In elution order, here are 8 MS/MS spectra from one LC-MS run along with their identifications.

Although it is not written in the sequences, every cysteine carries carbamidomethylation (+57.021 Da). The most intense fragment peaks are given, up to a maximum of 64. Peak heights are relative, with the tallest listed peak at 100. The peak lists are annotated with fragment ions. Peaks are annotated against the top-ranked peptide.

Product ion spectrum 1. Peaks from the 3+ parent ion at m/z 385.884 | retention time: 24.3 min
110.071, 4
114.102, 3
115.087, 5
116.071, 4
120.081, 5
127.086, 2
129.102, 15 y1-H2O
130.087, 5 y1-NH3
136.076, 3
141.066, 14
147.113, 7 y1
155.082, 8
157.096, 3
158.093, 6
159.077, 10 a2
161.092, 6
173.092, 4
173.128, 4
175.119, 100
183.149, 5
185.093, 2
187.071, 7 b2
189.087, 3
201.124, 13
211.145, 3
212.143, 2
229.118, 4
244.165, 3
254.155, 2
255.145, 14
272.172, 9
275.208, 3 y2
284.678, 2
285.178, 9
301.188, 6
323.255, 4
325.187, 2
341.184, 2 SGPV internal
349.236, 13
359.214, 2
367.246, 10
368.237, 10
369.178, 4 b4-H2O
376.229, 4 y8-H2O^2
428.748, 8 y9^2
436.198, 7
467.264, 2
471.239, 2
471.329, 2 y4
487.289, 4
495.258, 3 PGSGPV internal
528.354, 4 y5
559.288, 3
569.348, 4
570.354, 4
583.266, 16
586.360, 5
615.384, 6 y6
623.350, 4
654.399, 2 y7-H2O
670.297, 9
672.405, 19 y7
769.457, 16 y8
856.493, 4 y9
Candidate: ADLSPGSGPVKK
Match confidence: very high
Theoretical neutral mass: 1154.6295 Da

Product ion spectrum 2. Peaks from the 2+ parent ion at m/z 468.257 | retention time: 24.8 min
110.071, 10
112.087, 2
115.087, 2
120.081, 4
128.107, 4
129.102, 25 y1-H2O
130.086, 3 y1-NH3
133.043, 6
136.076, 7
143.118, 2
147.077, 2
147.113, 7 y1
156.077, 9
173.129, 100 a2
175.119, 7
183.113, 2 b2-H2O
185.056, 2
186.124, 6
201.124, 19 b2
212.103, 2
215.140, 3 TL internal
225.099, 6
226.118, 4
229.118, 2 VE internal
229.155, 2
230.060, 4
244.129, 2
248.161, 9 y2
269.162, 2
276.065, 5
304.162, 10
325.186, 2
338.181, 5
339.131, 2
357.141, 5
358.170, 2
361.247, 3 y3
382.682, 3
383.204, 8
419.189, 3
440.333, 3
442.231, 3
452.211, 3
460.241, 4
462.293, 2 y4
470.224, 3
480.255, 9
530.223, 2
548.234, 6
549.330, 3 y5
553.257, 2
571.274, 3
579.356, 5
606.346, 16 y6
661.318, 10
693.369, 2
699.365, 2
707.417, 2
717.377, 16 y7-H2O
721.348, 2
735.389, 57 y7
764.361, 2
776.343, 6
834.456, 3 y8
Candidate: TVEGSTLTK
Match confidence: very high
Theoretical neutral mass: 934.4971 Da

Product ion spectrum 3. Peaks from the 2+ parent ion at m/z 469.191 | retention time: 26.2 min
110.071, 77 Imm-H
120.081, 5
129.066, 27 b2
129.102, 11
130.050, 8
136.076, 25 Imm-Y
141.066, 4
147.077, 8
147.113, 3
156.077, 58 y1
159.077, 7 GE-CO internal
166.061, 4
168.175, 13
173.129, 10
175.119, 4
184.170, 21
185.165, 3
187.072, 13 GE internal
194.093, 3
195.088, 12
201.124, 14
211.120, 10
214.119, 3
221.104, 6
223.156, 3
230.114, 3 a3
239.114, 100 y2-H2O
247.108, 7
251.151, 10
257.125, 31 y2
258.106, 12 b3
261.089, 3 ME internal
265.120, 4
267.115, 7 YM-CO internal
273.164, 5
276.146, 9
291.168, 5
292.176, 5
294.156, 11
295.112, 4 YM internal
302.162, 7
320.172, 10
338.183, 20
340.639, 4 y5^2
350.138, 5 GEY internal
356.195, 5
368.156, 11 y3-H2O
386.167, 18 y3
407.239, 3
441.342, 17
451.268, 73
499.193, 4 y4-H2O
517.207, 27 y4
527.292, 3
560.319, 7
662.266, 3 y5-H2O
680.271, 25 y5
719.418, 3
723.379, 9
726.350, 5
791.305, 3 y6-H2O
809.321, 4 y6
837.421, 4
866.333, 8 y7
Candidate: AGEYMETH
Match confidence: very high
Theoretical neutral mass: 936.3647 Da

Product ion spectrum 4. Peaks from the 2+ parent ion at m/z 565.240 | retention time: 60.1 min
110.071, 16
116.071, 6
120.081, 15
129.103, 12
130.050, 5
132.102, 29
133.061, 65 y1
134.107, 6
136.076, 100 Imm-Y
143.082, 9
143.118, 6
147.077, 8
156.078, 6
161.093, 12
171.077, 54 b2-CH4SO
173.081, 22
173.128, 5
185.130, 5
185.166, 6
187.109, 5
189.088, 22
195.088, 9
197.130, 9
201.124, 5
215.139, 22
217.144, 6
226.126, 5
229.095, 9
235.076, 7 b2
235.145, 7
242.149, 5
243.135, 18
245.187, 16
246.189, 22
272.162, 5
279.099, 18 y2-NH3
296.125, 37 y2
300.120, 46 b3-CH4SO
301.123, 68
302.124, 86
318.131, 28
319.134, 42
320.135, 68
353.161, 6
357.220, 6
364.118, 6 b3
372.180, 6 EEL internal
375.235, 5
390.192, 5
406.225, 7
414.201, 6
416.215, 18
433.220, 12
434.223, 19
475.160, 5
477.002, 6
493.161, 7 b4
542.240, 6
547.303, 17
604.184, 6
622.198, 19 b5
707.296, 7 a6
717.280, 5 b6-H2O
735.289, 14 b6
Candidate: M[Oxidation]SEEELVYN
Match confidence: very high
Theoretical neutral mass: 1128.4645 Da

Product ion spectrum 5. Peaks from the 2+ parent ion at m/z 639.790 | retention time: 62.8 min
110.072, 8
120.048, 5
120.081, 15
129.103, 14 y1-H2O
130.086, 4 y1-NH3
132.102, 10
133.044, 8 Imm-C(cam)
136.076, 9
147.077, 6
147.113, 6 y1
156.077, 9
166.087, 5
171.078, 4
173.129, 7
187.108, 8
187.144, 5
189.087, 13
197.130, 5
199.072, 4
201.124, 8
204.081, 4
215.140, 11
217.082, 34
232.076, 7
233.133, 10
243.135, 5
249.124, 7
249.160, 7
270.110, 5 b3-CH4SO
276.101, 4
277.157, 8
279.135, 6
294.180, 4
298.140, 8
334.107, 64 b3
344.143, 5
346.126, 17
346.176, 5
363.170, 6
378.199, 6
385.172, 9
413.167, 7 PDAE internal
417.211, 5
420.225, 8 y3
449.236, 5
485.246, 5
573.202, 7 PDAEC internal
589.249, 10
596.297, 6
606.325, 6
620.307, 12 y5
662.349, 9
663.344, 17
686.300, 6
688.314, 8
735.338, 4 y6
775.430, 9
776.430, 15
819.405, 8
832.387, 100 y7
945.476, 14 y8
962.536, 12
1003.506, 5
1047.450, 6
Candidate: DAM[Oxidation]IPDAECLK
Match confidence: very high
Theoretical neutral mass: 1277.5632 Da

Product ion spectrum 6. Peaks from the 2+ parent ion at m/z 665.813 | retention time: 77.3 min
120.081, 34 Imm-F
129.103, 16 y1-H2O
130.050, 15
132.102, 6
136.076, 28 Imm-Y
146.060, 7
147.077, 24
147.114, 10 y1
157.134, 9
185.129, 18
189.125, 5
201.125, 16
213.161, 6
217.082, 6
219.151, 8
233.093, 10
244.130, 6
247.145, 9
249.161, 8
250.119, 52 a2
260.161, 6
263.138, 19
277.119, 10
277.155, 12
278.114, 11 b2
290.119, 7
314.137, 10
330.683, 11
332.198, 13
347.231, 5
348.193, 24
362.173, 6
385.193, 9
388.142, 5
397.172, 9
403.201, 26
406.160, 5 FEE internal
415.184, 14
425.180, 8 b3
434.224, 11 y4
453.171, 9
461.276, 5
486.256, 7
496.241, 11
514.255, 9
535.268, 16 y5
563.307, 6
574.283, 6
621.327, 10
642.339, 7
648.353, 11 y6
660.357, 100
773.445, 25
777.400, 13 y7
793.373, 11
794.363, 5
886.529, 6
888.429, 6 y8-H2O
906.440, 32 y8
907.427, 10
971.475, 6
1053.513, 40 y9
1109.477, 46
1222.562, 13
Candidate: NYFEEITTGEK
Match confidence: very high
Theoretical neutral mass: 1329.6089 Da

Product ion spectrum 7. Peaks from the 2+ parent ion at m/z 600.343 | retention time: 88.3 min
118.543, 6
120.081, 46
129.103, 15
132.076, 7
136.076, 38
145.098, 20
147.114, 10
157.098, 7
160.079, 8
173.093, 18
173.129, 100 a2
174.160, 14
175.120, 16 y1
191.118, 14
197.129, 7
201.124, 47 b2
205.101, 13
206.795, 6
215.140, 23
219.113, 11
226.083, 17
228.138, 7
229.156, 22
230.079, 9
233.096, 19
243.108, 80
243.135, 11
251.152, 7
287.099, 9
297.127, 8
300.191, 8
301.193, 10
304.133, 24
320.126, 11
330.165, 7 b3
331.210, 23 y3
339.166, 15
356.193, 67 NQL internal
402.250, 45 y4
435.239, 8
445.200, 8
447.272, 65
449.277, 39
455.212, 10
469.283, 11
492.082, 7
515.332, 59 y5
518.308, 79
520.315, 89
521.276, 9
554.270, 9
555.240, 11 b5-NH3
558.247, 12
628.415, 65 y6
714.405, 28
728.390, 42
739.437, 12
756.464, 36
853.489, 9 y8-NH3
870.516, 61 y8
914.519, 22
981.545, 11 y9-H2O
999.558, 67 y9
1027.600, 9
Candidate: SLENQLLAGVR
Match confidence: very high
Theoretical neutral mass: 1198.6670 Da

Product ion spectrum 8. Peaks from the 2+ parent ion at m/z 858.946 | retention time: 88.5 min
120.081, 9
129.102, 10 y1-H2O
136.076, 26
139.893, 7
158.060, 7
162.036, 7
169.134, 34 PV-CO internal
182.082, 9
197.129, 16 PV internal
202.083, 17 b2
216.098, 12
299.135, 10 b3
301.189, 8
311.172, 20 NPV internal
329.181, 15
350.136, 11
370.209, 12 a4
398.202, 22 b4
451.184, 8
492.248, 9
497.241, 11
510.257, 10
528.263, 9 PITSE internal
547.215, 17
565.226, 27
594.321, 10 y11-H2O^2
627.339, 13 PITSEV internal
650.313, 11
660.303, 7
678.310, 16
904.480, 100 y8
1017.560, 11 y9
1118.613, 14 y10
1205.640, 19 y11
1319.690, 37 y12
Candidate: SNPVNSTIPITSEVMK
Match confidence: high
Theoretical neutral mass: 1715.8764 Da

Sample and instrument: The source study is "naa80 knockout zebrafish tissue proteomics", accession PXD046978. Material from Danio rerio was analysed. Sample details: material: gut; genotype: wild type. Enzyme: trypsin. Peptides were fragmented with HCD and the spectra were recorded on Orbitrap Exploris 480.